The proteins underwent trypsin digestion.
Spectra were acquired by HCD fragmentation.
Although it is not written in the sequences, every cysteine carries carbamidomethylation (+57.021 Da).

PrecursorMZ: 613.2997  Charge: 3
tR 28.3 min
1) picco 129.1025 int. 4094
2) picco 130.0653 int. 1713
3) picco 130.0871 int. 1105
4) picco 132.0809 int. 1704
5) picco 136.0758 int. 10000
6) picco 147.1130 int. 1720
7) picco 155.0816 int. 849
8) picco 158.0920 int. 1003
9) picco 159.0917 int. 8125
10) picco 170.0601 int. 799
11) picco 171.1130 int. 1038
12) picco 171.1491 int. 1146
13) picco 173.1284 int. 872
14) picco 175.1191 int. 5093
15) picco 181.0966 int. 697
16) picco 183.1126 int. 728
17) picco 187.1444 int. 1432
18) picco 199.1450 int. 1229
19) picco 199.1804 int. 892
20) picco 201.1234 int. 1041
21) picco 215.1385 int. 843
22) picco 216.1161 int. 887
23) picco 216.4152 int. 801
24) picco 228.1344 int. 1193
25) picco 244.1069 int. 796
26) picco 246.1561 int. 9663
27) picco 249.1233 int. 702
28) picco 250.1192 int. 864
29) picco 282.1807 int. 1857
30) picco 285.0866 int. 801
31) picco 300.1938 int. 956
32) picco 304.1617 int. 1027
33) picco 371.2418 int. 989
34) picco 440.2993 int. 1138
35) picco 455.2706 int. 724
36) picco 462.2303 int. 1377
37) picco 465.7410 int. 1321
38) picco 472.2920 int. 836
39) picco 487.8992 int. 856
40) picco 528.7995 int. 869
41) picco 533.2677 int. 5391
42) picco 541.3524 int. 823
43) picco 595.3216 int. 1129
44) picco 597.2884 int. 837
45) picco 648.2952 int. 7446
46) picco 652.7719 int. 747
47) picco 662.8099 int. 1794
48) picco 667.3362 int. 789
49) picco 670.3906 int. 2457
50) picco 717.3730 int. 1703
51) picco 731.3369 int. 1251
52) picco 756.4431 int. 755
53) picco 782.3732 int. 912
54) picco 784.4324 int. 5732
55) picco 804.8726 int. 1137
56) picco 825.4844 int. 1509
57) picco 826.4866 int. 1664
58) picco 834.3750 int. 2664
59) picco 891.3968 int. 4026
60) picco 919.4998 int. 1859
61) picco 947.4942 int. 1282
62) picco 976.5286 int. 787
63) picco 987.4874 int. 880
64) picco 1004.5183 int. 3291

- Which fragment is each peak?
  136.0758 (immonium Y), 158.0920 (y1-17), 159.0917 (immonium W), 175.1191 (y1), 181.0966 (y3^2), 187.1444 (int(LT-28)), 215.1385 (int(LT)), 244.1069 (int(GW)), 246.1561 (y2), 440.2993 (b4), 462.2303 (y4), 465.7410 (b8-17^2), 533.2677 (y5), 648.2952 (y6), 670.3906 (b6), 784.4324 (b7), 834.3750 (y7), 891.3968 (y8), 919.4998 (a8), 947.4942 (b8), 976.5286 (a9), 987.4874 (b9-17), 1004.5183 (b9)

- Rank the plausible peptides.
  GRILTENYGWDATDAR [very high, 99%]

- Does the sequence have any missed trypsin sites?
  Count: 1. Location: after R2.

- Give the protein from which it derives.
  Elongation factor 2 (EmuJ_000865300, A0A068Y960), residues 624 to 639.

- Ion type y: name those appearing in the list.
  y1, y2, y3, y4, y5, y6, y7 and y8.